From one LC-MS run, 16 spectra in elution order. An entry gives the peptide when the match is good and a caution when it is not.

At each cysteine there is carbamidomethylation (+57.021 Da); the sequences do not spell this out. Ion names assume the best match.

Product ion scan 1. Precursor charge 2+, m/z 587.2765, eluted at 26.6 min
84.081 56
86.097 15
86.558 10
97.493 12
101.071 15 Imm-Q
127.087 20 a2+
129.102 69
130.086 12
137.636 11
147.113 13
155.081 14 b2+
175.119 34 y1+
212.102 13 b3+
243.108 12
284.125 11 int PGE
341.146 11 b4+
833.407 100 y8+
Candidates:
#1 GPGEPQSTSASR - high
Modified residues: none

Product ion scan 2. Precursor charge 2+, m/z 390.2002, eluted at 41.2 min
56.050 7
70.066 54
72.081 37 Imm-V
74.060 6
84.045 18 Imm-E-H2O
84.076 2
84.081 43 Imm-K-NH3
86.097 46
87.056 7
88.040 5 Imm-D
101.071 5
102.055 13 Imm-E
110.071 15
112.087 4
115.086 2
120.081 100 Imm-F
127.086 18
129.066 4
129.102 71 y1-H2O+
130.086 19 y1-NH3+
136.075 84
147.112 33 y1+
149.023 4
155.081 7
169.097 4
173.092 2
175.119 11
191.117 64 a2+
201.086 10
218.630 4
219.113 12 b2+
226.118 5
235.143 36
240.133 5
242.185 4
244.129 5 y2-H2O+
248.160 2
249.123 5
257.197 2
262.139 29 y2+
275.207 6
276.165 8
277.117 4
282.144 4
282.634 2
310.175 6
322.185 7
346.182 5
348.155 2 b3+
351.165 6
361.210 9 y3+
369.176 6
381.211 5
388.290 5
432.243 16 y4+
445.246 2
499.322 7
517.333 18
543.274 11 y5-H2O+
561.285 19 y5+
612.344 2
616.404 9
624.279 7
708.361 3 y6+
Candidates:
#1 AFEAVDK - very high
Modified residues: none

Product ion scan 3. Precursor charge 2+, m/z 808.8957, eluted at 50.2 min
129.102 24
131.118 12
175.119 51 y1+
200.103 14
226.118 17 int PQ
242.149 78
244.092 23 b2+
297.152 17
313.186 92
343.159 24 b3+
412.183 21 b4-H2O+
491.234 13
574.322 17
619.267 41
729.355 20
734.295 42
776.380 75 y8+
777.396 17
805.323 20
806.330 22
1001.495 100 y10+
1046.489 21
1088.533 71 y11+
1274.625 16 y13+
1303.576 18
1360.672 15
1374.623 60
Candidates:
#1 ENVSVSPQPGSSSVSR - high
Modified residues: none

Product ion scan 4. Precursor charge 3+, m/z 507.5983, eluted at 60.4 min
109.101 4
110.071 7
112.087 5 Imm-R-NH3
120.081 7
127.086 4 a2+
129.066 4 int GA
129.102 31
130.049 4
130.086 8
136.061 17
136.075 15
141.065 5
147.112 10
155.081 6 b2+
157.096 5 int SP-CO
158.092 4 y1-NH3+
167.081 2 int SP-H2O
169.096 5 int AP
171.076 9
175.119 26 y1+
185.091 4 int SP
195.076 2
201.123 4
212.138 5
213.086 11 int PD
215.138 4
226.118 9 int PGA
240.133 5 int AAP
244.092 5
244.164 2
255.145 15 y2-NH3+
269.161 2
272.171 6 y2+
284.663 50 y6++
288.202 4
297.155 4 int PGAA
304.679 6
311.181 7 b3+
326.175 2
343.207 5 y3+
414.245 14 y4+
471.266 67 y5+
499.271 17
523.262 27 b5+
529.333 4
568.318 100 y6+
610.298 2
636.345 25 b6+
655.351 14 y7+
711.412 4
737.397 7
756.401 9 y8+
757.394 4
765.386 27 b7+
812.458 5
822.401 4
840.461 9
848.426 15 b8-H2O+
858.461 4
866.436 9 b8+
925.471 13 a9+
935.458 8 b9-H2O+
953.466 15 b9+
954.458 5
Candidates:
#1 GPRPDLETSPGAAPR - very high
Modified residues: none

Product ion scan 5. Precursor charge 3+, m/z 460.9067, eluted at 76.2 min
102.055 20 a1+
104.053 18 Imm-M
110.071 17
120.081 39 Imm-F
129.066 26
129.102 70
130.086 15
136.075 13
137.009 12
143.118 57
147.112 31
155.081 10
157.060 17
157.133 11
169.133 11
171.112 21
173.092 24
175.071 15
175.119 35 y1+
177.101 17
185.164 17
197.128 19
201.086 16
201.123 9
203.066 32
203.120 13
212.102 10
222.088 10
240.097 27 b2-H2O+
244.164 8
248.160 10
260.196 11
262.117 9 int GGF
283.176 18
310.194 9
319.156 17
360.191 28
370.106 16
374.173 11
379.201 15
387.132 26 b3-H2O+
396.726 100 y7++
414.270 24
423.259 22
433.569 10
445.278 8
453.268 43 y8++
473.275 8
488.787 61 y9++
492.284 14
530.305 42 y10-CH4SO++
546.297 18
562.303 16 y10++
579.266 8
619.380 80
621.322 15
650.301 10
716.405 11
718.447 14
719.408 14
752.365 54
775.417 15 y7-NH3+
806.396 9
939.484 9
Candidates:
#1 EQM[Oxidation]AISGGFIRR - high
Modified residues: oxidation on M3
Likely co-fragmented peptide: AVMEIMTK (2+), giving 147.112 y1+; 171.112 b2+; 248.160 y2+; 379.201 y3+; 492.284 y4+; 621.322 y5+; 752.365 y6+

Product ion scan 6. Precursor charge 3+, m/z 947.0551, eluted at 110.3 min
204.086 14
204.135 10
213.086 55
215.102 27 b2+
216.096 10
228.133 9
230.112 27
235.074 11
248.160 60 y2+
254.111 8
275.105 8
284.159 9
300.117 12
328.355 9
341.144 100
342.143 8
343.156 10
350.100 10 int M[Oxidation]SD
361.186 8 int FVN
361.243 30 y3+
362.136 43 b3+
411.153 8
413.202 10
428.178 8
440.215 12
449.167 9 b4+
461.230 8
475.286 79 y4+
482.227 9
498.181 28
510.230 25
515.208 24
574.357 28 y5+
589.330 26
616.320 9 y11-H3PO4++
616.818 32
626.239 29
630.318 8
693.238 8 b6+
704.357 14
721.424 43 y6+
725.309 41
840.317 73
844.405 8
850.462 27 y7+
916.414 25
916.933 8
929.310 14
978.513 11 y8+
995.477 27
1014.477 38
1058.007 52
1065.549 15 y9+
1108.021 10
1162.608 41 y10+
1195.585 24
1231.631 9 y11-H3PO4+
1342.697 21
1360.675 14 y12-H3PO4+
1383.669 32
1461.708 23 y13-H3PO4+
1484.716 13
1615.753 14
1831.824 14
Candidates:
#1 DVM[Oxidation]SDETNNEETES[Phospho]PSQEFVNITK - very high
Modified residues: oxidation on M3 and phosphorylation on S14

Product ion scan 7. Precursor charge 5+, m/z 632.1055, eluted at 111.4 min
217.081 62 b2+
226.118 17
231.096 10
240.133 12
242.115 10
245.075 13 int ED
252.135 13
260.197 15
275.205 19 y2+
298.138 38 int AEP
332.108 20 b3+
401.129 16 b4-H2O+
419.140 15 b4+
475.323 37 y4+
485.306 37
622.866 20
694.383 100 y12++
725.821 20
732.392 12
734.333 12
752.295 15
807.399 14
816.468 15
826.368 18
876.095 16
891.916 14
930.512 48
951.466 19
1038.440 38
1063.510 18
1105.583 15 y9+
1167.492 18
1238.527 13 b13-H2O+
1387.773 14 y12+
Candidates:
#1 SEDSIAGSGVEHSTPDAEPGKEESWVSIKK - low

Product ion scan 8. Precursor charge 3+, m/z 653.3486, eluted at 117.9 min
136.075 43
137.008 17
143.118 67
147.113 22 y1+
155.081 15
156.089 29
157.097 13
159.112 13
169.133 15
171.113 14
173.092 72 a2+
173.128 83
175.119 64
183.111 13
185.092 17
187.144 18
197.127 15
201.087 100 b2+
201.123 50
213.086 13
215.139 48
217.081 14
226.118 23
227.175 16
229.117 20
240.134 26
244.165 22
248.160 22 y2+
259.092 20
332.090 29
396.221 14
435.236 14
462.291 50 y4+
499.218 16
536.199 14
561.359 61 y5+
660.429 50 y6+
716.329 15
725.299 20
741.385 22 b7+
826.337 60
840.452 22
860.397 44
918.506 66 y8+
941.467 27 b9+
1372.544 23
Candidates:
#1 AESPVKEEAVEEVVTITK - very high
Modified residues: none

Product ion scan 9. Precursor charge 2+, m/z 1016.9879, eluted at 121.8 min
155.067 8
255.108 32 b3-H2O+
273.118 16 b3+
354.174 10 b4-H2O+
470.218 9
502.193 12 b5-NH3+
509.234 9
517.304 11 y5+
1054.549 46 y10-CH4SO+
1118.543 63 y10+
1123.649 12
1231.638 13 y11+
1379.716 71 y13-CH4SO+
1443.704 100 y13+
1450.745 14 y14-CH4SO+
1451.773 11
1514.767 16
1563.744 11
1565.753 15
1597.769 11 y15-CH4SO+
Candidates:
#1 NGTVM[Oxidation]APDLPEM[Oxidation]LDLAGTR - high
Modified residues: oxidation on M5 and oxidation on M12

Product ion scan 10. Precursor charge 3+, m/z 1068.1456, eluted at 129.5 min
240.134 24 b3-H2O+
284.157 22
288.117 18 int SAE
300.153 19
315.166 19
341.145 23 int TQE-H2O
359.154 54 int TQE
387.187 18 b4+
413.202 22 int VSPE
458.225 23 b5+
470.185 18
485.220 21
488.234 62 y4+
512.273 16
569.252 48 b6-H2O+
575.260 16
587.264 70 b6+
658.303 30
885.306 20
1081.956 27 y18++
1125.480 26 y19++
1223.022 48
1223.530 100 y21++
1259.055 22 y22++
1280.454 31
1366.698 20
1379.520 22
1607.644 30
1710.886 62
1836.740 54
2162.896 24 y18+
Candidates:
#1 VSAEAEVAPVSPEVTQEVVEEHCAS[Phospho]PEDK - moderate
#2 VSAEAEVAPVSPEVT[Phospho]QEVVEEHCASPEDK - very low
Localization is not certain.

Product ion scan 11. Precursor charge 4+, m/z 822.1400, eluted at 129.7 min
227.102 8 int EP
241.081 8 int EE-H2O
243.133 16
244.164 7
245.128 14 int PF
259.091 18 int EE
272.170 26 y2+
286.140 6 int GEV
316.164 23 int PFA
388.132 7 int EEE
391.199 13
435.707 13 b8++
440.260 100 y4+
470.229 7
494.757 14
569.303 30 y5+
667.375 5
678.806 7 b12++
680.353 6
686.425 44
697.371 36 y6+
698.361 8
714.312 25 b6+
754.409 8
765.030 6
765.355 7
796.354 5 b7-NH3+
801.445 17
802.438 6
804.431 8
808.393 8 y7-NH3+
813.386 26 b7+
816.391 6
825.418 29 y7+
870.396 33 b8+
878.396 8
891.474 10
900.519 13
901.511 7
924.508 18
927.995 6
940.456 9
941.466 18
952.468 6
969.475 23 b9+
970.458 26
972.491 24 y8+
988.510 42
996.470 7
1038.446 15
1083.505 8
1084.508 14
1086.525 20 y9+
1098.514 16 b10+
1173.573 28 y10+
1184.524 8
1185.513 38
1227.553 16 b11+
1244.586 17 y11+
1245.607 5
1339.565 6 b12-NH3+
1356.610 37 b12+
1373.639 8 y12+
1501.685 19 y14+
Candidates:
#1 QRDQGEVGVEEEPFALGAEASNFQQEPAPR - very high
Modified residues: none

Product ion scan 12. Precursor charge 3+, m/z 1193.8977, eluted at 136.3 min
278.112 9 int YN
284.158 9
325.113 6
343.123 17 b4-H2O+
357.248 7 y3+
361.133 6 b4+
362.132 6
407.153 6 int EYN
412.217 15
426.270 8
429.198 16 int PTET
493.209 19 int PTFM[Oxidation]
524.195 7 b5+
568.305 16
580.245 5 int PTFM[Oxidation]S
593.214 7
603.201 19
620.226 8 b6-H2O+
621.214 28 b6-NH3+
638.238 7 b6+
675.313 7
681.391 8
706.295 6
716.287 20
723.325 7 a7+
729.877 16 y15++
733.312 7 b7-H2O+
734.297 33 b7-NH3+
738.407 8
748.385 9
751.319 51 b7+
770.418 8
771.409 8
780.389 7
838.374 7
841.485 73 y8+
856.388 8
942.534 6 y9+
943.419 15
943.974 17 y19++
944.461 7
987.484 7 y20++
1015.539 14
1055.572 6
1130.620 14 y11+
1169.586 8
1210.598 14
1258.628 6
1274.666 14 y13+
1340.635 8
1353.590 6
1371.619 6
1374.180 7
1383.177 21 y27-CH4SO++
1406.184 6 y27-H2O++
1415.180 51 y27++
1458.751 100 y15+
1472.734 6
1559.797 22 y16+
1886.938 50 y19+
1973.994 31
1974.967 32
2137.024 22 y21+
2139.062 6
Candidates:
#1 SGSEYNLPTFM[Oxidation]SLYSPTETPSGSSTTPSSGRPLK - high
Modified residues: oxidation on M11

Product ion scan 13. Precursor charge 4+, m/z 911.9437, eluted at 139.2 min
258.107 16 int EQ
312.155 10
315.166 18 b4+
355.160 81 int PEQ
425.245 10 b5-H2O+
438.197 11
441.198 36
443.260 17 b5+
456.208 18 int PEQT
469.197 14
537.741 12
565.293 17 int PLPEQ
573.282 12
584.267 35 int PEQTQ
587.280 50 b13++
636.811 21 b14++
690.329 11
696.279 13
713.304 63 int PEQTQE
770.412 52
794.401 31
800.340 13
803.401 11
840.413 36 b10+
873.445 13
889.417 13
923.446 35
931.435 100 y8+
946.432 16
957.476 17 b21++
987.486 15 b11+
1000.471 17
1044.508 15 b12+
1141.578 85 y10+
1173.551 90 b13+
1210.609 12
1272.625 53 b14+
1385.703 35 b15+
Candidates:
#1 VGGTKPAGGDFGEVLNSAANASATTTEPLPEQTQESL - high
Modified residues: none

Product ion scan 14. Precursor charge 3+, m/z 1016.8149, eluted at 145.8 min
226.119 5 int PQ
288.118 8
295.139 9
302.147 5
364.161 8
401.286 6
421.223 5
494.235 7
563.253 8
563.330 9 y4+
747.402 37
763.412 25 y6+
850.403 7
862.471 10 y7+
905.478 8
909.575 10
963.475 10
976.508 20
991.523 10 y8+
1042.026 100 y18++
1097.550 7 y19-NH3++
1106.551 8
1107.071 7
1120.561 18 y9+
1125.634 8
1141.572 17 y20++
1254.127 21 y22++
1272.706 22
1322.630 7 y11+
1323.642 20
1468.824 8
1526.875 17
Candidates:
#1 SLSSS[Phospho]PQAQPPRPAELSDEEVAELFQR - low
#2 S[Phospho]LSSSPQAQPPRPAELSDEEVAELFQR - very low
#3 SLS[Phospho]SSPQAQPPRPAELSDEEVAELFQR - very low
#4 SLSS[Phospho]SPQAQPPRPAELSDEEVAELFQR - very low
Localization is not certain.

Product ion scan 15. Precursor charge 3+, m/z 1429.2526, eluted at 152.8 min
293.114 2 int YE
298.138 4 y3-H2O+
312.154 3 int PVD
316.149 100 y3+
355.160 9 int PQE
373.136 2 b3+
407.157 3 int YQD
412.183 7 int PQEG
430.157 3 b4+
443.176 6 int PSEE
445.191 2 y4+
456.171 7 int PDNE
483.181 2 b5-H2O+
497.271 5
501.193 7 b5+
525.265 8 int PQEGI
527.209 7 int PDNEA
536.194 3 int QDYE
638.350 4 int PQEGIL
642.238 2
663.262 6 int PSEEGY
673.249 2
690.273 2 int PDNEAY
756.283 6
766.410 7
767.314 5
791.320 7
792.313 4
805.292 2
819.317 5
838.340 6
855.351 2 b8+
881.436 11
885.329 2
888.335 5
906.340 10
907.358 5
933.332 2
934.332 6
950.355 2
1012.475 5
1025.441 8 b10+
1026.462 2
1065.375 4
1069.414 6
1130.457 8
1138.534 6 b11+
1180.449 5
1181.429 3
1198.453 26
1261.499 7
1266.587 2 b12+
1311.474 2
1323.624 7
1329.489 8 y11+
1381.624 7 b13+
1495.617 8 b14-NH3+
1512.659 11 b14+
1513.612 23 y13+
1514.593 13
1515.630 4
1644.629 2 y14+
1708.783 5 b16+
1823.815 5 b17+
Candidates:
#1 NEEGAPQEGILQDMPVDPDNEAYEMPSEEGYQDYEPEA - high
Modified residues: none

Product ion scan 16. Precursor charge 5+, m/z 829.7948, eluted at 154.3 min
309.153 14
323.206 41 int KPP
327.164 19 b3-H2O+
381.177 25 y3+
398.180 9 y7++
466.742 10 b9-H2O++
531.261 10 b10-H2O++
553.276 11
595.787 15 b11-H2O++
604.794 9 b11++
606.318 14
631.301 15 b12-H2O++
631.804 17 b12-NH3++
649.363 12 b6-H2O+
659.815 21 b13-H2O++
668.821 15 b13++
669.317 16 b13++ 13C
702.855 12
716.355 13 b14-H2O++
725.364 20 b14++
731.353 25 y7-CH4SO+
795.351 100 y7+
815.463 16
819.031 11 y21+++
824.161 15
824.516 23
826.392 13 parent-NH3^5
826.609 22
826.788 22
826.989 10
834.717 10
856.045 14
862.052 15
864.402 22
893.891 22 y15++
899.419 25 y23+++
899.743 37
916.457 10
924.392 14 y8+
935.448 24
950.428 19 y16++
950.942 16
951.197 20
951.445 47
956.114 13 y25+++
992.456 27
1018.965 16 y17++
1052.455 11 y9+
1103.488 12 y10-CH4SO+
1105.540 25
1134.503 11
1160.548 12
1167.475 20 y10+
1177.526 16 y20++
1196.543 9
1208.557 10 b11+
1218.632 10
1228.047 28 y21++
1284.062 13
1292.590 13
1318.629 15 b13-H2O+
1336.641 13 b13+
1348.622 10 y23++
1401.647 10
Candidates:
#1 ESKPPKPADEEAGIIQTSTEHIFSEQKDQEPTTDM[Oxidation]SK - high
Modified residues: oxidation on M35

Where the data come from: The study covers Macaca mulatta and Rattus norvegicus. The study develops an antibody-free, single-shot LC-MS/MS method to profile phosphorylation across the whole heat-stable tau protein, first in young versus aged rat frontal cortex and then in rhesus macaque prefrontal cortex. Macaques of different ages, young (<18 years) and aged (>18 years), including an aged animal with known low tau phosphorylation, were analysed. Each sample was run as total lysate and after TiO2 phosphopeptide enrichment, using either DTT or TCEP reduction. Digested with trypsin. MS used: Q Exactive.